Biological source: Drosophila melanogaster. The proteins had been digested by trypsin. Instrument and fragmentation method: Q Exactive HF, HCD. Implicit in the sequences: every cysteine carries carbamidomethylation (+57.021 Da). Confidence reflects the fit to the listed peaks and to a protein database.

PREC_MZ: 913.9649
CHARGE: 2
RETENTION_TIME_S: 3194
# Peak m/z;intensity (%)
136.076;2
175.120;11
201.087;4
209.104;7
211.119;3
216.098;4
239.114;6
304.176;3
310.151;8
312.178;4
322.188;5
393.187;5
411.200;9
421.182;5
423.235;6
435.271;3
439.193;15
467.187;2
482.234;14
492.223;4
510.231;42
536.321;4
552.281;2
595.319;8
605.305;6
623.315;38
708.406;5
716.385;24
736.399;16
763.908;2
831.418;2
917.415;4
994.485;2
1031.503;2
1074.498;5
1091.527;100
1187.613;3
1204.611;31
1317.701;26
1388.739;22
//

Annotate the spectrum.
Y immonium 136.076; y1 175.120; b2 201.087; HA internal 209.104; TH-28 internal 211.119; TH internal 239.114; THA internal 310.151; y2 312.178; HAL internal 322.188; a4 411.200; b4-18 421.182; THAL internal 423.235; HALL internal 435.271; b4 439.193; a5 482.234; b5-18 492.223; b5 510.231; a6 595.319; b6-18 605.305; b6 623.315; a7 708.406; y5 716.385; b7 736.399; y6 831.418; y8-17 1074.498; y8 1091.527; y9 1204.611; y10 1317.701; y11 1388.739

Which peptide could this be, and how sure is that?
* AETHALLPYDQYLHR, 99%

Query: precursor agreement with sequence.
The error is +2.3 ppm, given a calculated m/z of 913.9628.